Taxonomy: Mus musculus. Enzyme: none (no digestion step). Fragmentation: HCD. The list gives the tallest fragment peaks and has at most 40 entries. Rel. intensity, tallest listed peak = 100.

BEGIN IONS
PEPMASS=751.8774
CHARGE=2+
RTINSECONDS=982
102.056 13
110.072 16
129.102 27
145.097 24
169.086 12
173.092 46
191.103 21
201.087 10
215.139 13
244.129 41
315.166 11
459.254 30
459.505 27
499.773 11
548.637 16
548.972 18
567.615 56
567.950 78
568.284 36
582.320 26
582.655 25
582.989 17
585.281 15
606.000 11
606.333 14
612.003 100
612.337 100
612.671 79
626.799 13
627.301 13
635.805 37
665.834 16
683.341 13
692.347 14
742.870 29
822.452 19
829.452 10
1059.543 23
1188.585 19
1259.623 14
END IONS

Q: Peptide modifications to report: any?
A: No, none.

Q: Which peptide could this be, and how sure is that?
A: TAAAETETRTHTLT
Match probability: 0.99

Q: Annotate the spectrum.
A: 102.056 is y1-H2O, 110.072 is immonium H, 145.097 is a2, 173.092 is b2, 215.139 is y2-H2O, 244.129 is b3, 315.166 is b4, 585.281 is b11(2+), 626.799 is b12-H2O(2+), 627.301 is b12-H2O(2+) 13C, 635.805 is b12(2+), 665.834 is y12(2+), 683.341 is b13-H2O(2+), 692.347 is b13(2+), 742.870 is precursor-H2O(2+), 829.452 is y7, 1059.543 is y9, 1188.585 is y10, 1259.623 is y11

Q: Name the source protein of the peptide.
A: Neurosecretory protein VGF (Vgf, Q0VGU4), residues 183 to 196.

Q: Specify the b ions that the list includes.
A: b2, b3, b4, b11, b12 and b13.